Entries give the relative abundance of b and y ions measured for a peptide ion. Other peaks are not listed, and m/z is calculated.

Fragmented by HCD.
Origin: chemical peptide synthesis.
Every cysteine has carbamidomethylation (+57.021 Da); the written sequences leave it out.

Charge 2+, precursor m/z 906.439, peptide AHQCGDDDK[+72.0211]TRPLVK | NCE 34
- 147.113 (11) "y_1"
- 209.103 (100) "b_2"
- 337.162 (36) "b_3"
- 456.318 (19) "y_4"
- 913.583 (26) "y_7"
- 1028.610 (13) "y_8"
- 1143.637 (14) "y_9"
- 1315.685 (23) "y_11"

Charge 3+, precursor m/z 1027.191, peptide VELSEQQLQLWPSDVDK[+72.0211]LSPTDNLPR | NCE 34
- 175.119 (10) "y_1"
- 229.118 (10) "b_2"
- 272.172 (24) "y_2"
- 342.202 (4) "b_3"
- 385.256 (5) "y_3"
- 406.717 (6) "y_7++"
- 429.234 (5) "b_4"
- 450.233 (1) "y_8++"
- 499.299 (29) "y_4"
- 558.277 (2) "b_5"
- 614.326 (6) "y_5"
- 664.346 (1) "y_11++"
- 686.336 (6) "b_6"
- 715.373 (4) "y_6"
- 812.426 (69) "y_7"
- 814.394 (8) "b_7"
- 863.436 (7) "y_15++"
- 899.458 (100) "y_8"
- 927.478 (9) "b_8"
- 956.476 (8) "y_16++"
- 1012.542 (38) "y_9"
- 1055.537 (8) "b_9"
- 1134.573 (1) "b_19++"
- 1168.621 (10) "b_10"
- 1212.658 (15) "y_10"
- 1327.685 (21) "y_11"
- 1354.700 (5) "b_11"
- 1541.781 (4) "y_13"
- 1628.813 (4) "y_14"
- 1725.865 (14) "y_15"
- 1911.945 (1) "y_16"

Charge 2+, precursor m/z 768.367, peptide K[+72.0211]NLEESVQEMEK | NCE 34
- 147.113 (87) "y_1"
- 315.166 (100) "b_2"
- 407.196 (26) "y_3"
- 850.398 (63) "y_7"
- 979.440 (23) "y_8"
- 1108.483 (47) "y_9"

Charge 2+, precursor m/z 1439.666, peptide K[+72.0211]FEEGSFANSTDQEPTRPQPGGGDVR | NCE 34
- 175.119 (16) "y_1"
- 274.187 (100) "y_2"
- 477.234 (6) "b_3"
- 657.331 (6) "y_7"
- 747.376 (17) "y_14++"
- 882.443 (13) "y_9"
- 1236.644 (6) "y_12"
- 1385.586 (9) "b_12"
- 1493.745 (12) "y_14"

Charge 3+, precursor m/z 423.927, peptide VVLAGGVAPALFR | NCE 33
- 175.119 (26) "y_1"
- 199.144 (22) "b_2"
- 302.184 (41) "y_5++"
- 312.228 (6) "b_3"
- 322.187 (8) "y_2"
- 383.265 (2) "b_4"
- 435.271 (29) "y_3"
- 497.308 (13) "b_6"
- 506.309 (59) "y_4"
- 603.361 (100) "y_5"
- 674.398 (17) "y_6"
- 830.488 (4) "y_8"
- 887.510 (18) "y_9"
- 958.547 (6) "y_10"

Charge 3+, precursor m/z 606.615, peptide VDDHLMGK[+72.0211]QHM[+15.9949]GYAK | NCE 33
- 147.113 (85) "y_1"
- 215.103 (17) "b_2"
- 218.150 (42) "y_2"
- 330.130 (8) "b_3"
- 361.668 (20) "y_6++"
- 381.213 (8) "y_3"
- 438.235 (31) "y_4"
- 467.188 (57) "b_4"
- 484.729 (5) "b_8++"
- 525.755 (6) "y_8++"
- 554.266 (23) "y_9++"
- 580.273 (53) "b_5"
- 585.270 (100) "y_5"
- 617.288 (20) "b_10++"
- 619.786 (40) "y_10++"
- 676.328 (23) "y_11++"
- 690.805 (11) "b_11++"
- 711.313 (27) "b_6"
- 719.316 (27) "b_12++"
- 722.329 (29) "y_6"
- 744.858 (11) "y_12++"
- 768.334 (10) "b_7"
- 800.848 (9) "b_13++"
- 802.371 (9) "y_13++"
- 836.366 (5) "b_14++"
- 850.388 (11) "y_7"
- 859.885 (15) "y_14++"
- 968.451 (24) "b_8"
- 1096.509 (21) "b_9"
- 1107.525 (18) "y_9"
- 1238.566 (12) "y_10"
- 1351.650 (6) "y_11"

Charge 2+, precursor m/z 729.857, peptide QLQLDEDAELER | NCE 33
- 175.119 (45) "y_1"
- 242.150 (26) "b_2"
- 304.162 (9) "y_2"
- 370.208 (16) "b_3"
- 417.246 (20) "y_3"
- 546.288 (10) "y_4"
- 617.325 (45) "y_5"
- 732.352 (29) "y_6"
- 861.395 (45) "y_7"
- 976.422 (100) "y_8"
- 1089.506 (84) "y_9"
- 1217.564 (60) "y_10"
- 1330.649 (7) "y_11"